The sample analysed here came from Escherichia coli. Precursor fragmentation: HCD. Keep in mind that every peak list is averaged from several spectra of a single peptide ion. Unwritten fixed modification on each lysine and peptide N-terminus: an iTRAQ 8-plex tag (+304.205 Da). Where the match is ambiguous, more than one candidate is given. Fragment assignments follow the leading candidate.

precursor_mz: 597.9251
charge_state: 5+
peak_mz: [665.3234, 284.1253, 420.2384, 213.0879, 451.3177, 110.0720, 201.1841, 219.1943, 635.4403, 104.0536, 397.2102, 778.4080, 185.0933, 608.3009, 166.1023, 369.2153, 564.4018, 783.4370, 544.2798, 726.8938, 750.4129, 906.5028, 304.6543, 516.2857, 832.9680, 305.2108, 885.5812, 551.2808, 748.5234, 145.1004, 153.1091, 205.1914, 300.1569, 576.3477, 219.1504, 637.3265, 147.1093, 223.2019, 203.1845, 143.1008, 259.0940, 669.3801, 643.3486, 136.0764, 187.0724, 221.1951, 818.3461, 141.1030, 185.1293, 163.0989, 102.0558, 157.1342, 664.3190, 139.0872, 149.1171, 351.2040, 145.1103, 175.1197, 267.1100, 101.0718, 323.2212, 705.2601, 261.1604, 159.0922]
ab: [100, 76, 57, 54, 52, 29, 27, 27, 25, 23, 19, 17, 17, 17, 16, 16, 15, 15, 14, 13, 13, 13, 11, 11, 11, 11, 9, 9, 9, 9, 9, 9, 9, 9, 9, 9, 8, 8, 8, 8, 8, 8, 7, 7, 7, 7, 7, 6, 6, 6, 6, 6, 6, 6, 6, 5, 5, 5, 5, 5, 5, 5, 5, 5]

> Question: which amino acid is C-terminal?
Residue: lysine (K).

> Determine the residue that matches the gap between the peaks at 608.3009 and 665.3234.
Between the peaks lies a gap of 57.0225, matching glycine (G), for which the residue mass is 57.0215.

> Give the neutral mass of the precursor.
2984.589 Da. Working: subtract the proton mass 1.00728 from the m/z, then multiply by 5.

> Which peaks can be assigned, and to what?
102.0558: E immonium
104.0536: M immonium
110.0720: H immonium
157.1342: internal-AL-CO
185.0933: internal-PD-CO
185.1293: internal-AL
187.0724: internal-DA
213.0879: internal-PD
261.1604: internal-LF
267.1100: internal-HE
284.1253: internal-PDA
300.1569: internal-DAL
305.2108: cleaved tag
397.2102: internal-LPDA
420.2384: b(1)
451.3177: y(1)
544.2798: internal-PDALF
551.2808: b(2)
564.4018: y(2)
576.3477: y(7)²⁺
608.3009: b(3)
635.4403: y(3)
637.3265: a(4)
643.3486: internal-PDALFV
665.3234: b(4)
669.3801: y(9)²⁺
726.8938: y(10)²⁺
748.5234: y(4)
750.4129: a(5)
778.4080: b(5)
783.4370: y(11)²⁺
832.9680: y(12)²⁺
885.5812: y(5)
906.5028: y(13)²⁺

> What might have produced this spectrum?
1. DMGGLPDALFVIDADHEHIAIK (very high)

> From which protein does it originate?
Small ribosomal subunit protein uS2 (rpsB, P0A7V0), residues 153 to 174.

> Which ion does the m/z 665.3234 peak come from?
mz=665.3234; ion=b(4); description=the first 4 residues (DMGG), charge 1+

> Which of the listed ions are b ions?
b1, b2, b3, b4 and b5.